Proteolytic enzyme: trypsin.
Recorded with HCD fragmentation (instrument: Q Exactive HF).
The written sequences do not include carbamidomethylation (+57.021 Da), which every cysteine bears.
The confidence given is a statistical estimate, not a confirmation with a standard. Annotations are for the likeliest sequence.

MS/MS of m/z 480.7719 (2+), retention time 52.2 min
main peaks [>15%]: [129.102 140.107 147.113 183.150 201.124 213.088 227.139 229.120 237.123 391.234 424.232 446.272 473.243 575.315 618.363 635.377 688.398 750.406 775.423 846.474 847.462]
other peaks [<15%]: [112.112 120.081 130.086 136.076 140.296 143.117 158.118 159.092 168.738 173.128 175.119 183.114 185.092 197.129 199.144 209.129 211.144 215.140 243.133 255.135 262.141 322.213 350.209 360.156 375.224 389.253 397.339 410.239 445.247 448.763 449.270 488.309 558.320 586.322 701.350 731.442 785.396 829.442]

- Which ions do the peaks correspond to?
  y7(2+) 424.232; y7 847.462; y6 750.406; y5 635.377; y1 147.113; y1-18 129.102; b4 473.243; a2 183.150; y1-17 130.086; internal-PDF 360.156; internal-PDFLLD 701.350; y3 375.224; y2 262.141; b5 586.322; Imm-F 120.081; b2 211.144; y4 488.309; y7-18 829.442; a4 445.247

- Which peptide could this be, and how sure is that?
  {"LPDFLLDK": "99%"}